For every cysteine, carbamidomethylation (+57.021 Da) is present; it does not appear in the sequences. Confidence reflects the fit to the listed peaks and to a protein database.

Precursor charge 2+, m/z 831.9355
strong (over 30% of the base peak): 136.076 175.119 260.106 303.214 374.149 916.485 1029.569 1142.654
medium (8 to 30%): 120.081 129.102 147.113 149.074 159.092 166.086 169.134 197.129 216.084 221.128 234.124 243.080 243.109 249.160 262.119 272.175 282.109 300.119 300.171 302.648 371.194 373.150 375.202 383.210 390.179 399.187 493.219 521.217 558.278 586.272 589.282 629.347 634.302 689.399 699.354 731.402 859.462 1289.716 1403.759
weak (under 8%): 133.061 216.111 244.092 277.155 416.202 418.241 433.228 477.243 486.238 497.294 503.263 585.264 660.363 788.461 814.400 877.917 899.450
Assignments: 120.081 imm F; 175.119 y(1); 234.124 int(NF-CO); 243.080 b(2)-NH3; 243.109 int(QN); 260.106 b(2); 262.119 int(NF); 303.214 y(2); 374.149 b(3); 375.202 int(NFL); 390.179 int(QNF); 418.241 y(3); 493.219 a(4); 503.263 int(QNFL); 521.217 b(4); 634.302 b(5); 660.363 y(5); 731.402 y(6); 859.462 y(7); 899.450 y(8)-NH3; 916.485 y(8); 1029.569 y(9); 1142.654 y(10); 1289.716 y(11); 1403.759 y(12)
Ranking: {"MQNFLLGQAELDKR": "99%"}
Modifications: none; Molecular formula: C72H119N21O22S; Precursor error: +0.3 ppm; Share of listed intensity explained: 57%; Backbone bonds with an ion: 11 of 13; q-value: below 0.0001; Protein: Intersectin 2 (EmuJ_000513400, A0A068Y3U7); Location: 256-269; Taxon: Echinococcus multilocularis; Stretches of unproven order: M1-Q2, E10-L11

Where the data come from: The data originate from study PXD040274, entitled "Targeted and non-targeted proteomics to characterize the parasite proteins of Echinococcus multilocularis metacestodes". Sample organism: Echinococcus multilocularis. Experimental condition: material: metacestode vesicle tissue; method: nanoLC C18, Q Exactive, data-dependent label-free. Protein digestion was performed with trypsin. These are HCD spectra.